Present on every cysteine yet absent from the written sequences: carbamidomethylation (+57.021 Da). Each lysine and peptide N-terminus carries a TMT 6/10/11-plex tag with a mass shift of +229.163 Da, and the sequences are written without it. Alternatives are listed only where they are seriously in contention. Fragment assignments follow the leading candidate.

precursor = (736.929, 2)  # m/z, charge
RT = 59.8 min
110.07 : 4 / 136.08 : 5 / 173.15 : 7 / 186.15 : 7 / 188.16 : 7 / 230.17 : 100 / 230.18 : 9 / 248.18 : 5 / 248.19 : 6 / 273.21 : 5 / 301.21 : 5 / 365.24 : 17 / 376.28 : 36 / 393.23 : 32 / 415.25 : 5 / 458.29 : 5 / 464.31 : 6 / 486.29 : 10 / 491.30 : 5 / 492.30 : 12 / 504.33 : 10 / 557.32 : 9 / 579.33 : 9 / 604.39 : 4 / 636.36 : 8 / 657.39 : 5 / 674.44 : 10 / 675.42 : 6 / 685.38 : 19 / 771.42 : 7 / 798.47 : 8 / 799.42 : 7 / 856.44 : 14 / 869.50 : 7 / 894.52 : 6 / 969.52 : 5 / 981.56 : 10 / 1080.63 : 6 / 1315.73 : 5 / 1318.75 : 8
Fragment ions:
| m/z | ion |
|---|---|
| 376.28 | y(1) |
| 504.33 | y(2) |
| 674.44 | y(4) |
| 894.52 | y(6) |
| 981.56 | y(7) |
| 1080.63 | y(8) |
| 393.23 | b(1) |
| 492.30 | b(2) |
| 579.33 | b(3) |
| 636.36 | b(4) |
| 799.42 | b(5) |
| 856.44 | b(6) |
| 969.52 | b(7) |
| 365.24 | a(1) |
| 464.31 | a(2) |
| 771.42 | a(5) |
| 136.08 | Imm-Y |
| 230.17 | tag ion |
Peptide matches:
* YVSGYGLQK [99%]
Modifications: only the fixed ones
Molecular formula: C63[13C]8H111N13[15N]2O18
Calculated monoisotopic mass: 1471.8441 Da
Bond coverage: 8 of 8
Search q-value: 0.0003
Protein: GPI-anchor transamidase component PIGT (PIGT, Q969N2)
Residues: 357-365

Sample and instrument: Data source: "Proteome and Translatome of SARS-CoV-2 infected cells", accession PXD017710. Species: Homo sapiens. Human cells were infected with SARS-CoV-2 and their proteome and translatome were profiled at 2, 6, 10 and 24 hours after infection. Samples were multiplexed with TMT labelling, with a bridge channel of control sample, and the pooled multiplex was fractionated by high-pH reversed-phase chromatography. Recorded for this sample: run type: fraction series; material: cells; fraction: 5. Digestion was done with trypsin. These are HCD spectra acquired on Q Exactive HF.